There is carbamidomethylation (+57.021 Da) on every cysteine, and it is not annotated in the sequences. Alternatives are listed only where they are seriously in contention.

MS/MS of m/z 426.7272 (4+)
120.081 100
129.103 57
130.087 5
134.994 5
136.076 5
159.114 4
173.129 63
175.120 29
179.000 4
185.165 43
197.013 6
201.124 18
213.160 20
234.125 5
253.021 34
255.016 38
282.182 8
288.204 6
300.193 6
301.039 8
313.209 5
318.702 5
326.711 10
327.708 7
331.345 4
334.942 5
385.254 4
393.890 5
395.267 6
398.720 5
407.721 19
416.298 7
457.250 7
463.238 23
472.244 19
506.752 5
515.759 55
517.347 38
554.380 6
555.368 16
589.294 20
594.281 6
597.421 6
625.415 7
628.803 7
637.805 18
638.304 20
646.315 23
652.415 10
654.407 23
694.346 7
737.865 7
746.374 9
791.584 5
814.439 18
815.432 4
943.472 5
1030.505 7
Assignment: VLSLNFSECHTKIR 0.99
Modified residues: only the fixed ones | Mass error: -1.6 ppm | Share of listed intensity explained: 71% | Backbone bonds with an ion: 12 of 13 | Species: Homo sapiens | Residues the ladder does not order: V1-L2
Annotation:
120.081 100 immonium F
129.103 57 ?
130.087 5 ?
134.994 5 ?
136.076 5 ?
159.114 4 ?
173.129 63 internal-LS-CO
175.120 29 y1
179.000 4 ?
185.165 43 a2
197.013 6 ?
201.124 18 internal-LS
213.160 20 b2
234.125 5 ?
253.021 34 ?
255.016 38 ?
282.182 8 b3-H2O
288.204 6 y2
300.193 6 b3
301.039 8 ?
313.209 5 ?
318.702 5 y5-H2O++
326.711 10 ?
327.708 7 y5++
331.345 4 ?
334.942 5 ?
385.254 4 ?
393.890 5 ?
395.267 6 b4-H2O
398.720 5 y6-H2O++
407.721 19 y6++
416.298 7 y3
457.250 7 ?
463.238 23 y7-H2O++
472.244 19 y7++
506.752 5 y8-H2O++
515.759 55 y8++
517.347 38 y4
554.380 6 ?
555.368 16 ?
589.294 20 y9++
594.281 6 b10++
597.421 6 ?
625.415 7 ?
628.803 7 ?
637.805 18 y10-NH3++
638.304 20 y10-NH3++ iso1
646.315 23 y10++
652.415 10 ?
654.407 23 y5
694.346 7 y11-NH3++
737.865 7 y12-NH3++
746.374 9 y12++
791.584 5 ?
814.439 18 y6
815.432 4 y6 iso1
943.472 5 y7
1030.505 7 y8

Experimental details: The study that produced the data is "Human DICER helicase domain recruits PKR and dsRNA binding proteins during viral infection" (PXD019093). Biological source: Homo sapiens. The sample: material: cell lysate; treatment: Semliki forest virus infection; extract: anti-HA immunoprecipitation. MS used: Q Exactive.